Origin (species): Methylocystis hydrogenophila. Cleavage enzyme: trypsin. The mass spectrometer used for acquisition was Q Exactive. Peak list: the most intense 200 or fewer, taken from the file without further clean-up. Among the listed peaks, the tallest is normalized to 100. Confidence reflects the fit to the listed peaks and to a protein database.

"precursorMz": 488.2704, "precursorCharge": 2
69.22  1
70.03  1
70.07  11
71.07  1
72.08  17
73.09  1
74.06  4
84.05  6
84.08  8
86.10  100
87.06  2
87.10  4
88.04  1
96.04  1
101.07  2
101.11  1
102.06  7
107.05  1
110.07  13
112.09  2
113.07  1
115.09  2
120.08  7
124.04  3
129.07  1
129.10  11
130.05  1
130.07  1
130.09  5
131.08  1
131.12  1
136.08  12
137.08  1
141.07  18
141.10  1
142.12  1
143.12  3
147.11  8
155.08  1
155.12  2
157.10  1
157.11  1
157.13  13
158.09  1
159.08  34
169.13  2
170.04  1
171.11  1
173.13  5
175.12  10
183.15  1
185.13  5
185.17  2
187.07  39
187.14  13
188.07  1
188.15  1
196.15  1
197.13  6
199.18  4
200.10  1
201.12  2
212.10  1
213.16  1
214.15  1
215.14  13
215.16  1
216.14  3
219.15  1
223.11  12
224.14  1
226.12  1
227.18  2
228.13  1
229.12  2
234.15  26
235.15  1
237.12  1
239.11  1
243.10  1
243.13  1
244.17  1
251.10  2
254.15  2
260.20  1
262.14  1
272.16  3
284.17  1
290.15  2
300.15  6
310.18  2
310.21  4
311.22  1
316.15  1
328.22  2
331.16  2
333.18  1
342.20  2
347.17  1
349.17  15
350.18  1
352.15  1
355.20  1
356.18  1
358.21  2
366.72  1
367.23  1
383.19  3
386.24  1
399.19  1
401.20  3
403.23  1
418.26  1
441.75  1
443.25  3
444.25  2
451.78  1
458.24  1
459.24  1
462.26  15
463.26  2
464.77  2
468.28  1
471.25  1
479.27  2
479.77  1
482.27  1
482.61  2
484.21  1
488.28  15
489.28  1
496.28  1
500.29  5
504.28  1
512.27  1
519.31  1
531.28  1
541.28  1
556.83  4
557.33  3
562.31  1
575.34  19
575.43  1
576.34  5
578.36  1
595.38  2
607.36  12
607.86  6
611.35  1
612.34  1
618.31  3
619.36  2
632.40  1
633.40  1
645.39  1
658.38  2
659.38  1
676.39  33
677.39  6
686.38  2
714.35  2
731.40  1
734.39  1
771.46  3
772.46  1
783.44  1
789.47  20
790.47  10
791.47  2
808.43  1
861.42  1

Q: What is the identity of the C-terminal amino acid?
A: It is lysine (K).

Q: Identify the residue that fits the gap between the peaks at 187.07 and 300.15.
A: The step is 113.08; leucine or isoleucine (L/I) has residue mass 113.08 and matches it.

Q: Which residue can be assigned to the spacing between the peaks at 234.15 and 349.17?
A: The gap equals 115.02 and corresponds to aspartate (D), which has a residue mass of 115.03.

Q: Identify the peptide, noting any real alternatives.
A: GELTLLDSK [firm]

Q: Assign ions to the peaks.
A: 74.06 -> imm. T, 84.05 -> imm. E-H2O, 84.08 -> imm. K-NH3, 86.10 -> imm. L/I, 87.10 -> imm. L/I isotope, 88.04 -> imm. D, 101.11 -> imm. K, 102.06 -> imm. E, 129.10 -> y1-H2O, 130.09 -> y1-NH3, 147.11 -> y1, 159.08 -> a2, 187.07 -> b2, 187.14 -> int LT-CO, 188.07 -> b2 isotope, 188.15 -> int LT-CO isotope, 197.13 -> int LT-H2O, 199.18 -> int LL-CO, 201.12 -> int LD-CO, 215.14 -> int LT, 216.14 -> y2-H2O, 227.18 -> int LL, 229.12 -> int LD, 234.15 -> y2, 235.15 -> y2 isotope, 243.13 -> int EL, 272.16 -> a3, 300.15 -> b3, 310.21 -> int LTL-H2O, 311.22 -> int LTL-H2O isotope, 316.15 -> int LDS, 328.22 -> int LTL, 331.16 -> y3-H2O, 342.20 -> int LLD, 349.17 -> y3, 350.18 -> y3 isotope, 383.19 -> b4-H2O, 386.24 -> y7-H2O++, 401.20 -> b4, 443.25 -> int TLLD, 462.26 -> y4, 463.26 -> y4 isotope, 479.27 -> parent-H2O++, 479.77 -> parent-H2O++ isotope, 496.28 -> b5-H2O, 575.34 -> y5, 576.34 -> y5 isotope, 658.38 -> y6-H2O, 659.38 -> y6-H2O isotope, 676.39 -> y6, 677.39 -> y6 isotope, 771.46 -> y7-H2O, 772.46 -> y7-H2O isotope, 789.47 -> y7
Another precursor seems to contribute: AISALTSAIK, 2+, precursor 487.80. Ions: 185.13 -> b2, 260.20 -> y2, 418.26 -> y4, 519.31 -> y5, 557.33 -> b6, 632.40 -> y6, 790.47 -> y8